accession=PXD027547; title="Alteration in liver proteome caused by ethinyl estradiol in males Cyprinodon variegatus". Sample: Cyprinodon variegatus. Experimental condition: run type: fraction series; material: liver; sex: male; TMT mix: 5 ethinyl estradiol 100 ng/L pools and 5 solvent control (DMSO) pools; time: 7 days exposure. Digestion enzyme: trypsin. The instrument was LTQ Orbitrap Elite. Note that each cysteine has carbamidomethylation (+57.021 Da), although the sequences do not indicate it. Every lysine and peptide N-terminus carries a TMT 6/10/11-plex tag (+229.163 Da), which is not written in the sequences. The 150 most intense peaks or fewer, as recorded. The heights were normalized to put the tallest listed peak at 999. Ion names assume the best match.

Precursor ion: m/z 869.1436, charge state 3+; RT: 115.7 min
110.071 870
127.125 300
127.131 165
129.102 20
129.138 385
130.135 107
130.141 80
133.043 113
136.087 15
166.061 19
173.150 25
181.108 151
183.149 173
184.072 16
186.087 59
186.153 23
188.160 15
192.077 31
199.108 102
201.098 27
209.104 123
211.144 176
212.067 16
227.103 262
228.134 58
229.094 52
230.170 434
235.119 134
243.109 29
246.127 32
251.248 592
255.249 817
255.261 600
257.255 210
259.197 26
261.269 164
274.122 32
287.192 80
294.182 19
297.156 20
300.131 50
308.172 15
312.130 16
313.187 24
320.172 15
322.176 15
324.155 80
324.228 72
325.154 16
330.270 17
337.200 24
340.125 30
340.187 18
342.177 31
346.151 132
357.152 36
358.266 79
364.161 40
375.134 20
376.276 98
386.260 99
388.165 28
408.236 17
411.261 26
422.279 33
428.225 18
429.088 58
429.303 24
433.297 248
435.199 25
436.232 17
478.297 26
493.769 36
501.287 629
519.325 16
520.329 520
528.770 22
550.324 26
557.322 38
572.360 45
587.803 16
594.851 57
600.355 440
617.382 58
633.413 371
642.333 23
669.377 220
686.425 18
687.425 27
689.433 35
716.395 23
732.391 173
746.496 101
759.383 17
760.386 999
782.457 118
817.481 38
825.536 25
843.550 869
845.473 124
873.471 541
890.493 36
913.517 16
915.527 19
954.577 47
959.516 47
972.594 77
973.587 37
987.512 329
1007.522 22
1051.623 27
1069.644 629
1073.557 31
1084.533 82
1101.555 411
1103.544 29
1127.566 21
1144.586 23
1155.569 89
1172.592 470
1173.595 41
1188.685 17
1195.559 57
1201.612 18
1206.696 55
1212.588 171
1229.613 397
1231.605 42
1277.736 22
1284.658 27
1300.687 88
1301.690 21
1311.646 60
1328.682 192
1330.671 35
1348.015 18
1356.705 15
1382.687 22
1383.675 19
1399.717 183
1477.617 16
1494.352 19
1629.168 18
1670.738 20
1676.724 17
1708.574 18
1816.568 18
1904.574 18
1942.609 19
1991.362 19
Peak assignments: b5 760.386, H immonium 110.071, y6 843.550, b3 501.287, y8 1069.644, b6 873.471, y3 520.329, b9 1172.592, b4 600.355, cleaved tag 230.170, b8 1101.555, b10 1229.613, tag reporter 129.138, y4 633.413, b7 987.512, tag reporter 127.125, internal PE 227.103, y2 433.297, b11 1328.682, b12 1399.717, internal PL 211.144, internal PL-28 183.149, a5 732.391, b10-17 1212.588, tag reporter 127.131, internal AH-28 181.108, internal HP 235.119, internal HPE-18 346.151, a6 845.473, internal AH 209.104, C(cam) immonium 133.043, tag reporter 130.135, internal PE-28 199.108, y5 746.496, b2 386.260, y1 376.276, b9-17 1155.569, a11 1300.687, b8-17 1084.533, tag reporter 130.141, internal PEP 324.155, b1 287.192, a2 358.266, y7 972.594, internal PLL 324.228, b11-17 1311.646, internal NA 186.087, internal IN 228.134, y9-18^2 594.851, y9 1206.696, internal NN 229.094, internal NNA 300.131, y7-18 954.577, a7 959.516, a4 572.360, b9+i 1173.595, internal HPE 364.161, internal NNAG 357.152, y6^2 422.279, internal CI 274.122, internal CI-28 246.127, internal INN 342.177, a8 1073.557, internal NAG 243.109, internal CIN 388.165, internal NN-28 201.098, a1 259.197, internal PEPLL 550.324, internal PLLS 411.261, internal AHPE 435.199, y6-18 825.536, b12-17 1382.687, y10 1277.736, a11+i 1301.690, internal DVC 375.134, internal EPL 340.187, a10 1201.612, y9-18 1188.685, internal VAH 308.172, internal EPL-18 322.176
Candidate sequences:
1. GVDVCINNAGVAHPEPLLSGK [confident]
Theoretical neutral mass: 2604.4100 Da
Cleavages seen: 20 of 20
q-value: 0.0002
Protein match: Dehydrogenase/reductase SDR family member 11 (A0A3Q2EE03)
Taxon: Cyprinodon variegatus
Precursor neutral mass: 2604.409 Da